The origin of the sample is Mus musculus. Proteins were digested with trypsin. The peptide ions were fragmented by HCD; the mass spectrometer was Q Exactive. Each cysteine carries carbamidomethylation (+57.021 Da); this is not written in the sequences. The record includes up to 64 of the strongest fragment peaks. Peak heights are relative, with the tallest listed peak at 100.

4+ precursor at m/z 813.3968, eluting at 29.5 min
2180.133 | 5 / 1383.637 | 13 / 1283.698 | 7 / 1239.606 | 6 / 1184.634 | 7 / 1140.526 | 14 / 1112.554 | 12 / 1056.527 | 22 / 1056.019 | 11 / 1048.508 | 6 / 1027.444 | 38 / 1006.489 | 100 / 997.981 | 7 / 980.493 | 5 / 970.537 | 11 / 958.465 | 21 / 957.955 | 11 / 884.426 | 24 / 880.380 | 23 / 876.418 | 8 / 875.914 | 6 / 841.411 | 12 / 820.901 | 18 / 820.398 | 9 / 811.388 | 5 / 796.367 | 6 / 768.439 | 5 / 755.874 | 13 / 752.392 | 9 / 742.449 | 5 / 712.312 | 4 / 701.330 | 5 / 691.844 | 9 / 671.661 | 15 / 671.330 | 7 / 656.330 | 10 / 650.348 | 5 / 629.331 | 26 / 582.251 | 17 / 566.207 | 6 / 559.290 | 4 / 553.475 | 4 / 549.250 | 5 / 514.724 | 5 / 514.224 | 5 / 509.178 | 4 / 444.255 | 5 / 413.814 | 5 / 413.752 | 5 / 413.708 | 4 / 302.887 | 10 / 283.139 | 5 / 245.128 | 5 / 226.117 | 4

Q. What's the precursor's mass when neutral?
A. In daltons, 3249.558, from (m/z − 1.00728) × 4.

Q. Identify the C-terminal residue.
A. The residue is arginine (R).

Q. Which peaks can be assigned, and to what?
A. 444.255 [y4] | 629.331 [y6] | 841.411 [y8] | 656.330 [y11^2] | 691.844 [y12^2] | 755.874 [y13^2] | 820.398 [y14^2] | 884.426 [y15^2] | 957.955 [y16^2] | 1006.489 [y17^2] | 671.330 [y17^3] | 1056.019 [y18^2] | 1112.554 [y19^2] | 582.251 [b6] | 880.380 [b9] | 1027.444 [b10] | 1140.526 [b11] | 1239.606 [b12] | 980.493 [y9-NH3] | 811.388 [y14-H2O^2] | 875.914 [y15-NH3^2] | 997.981 [y17-NH3^2] | 226.117 [internal-QP] | 245.128 [internal-PF] | 283.139 [internal-PGQ] | 671.661 [y17^3 isotope] | 876.418 [y15-NH3^2 isotope] | 958.465 [y16^2 isotope] | 1056.527 [y18^2 isotope]

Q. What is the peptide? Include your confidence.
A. DPSPGQPSNFIVPFQEQAWQRPDGQPATR [0.98]